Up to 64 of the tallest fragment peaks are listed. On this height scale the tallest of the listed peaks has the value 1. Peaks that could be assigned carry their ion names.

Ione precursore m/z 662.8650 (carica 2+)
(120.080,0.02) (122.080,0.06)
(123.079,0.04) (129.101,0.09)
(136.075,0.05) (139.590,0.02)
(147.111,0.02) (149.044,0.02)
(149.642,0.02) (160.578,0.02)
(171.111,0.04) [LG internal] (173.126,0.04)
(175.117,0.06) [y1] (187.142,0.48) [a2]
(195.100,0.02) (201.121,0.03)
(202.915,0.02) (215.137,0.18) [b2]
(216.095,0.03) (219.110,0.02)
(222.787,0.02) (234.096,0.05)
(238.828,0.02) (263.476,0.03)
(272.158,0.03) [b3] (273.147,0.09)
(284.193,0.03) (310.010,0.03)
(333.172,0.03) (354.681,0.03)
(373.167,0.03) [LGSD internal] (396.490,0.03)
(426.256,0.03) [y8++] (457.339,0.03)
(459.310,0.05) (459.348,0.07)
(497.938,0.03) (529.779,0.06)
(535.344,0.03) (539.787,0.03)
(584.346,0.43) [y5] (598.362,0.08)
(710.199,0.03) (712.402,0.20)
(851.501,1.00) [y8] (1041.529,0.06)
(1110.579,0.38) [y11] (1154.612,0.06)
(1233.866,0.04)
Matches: {"TLGSDPGIPQLAR": "strong, 90%"}
Mods: none
Theoretical neutral mass: 1323.7147 Da
Mass error: +0.6 ppm

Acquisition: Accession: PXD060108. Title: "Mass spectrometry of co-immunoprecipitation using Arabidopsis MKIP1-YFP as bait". The origin of the sample is Arabidopsis thaliana. Experimental condition: strain: Col-0; extract: anti-YFP co-immunoprecipitate. The proteins had been digested by trypsin. Recorded on Q Exactive. Fragment m/z values are singly charged equivalents where a charge could be assigned, and as recorded otherwise.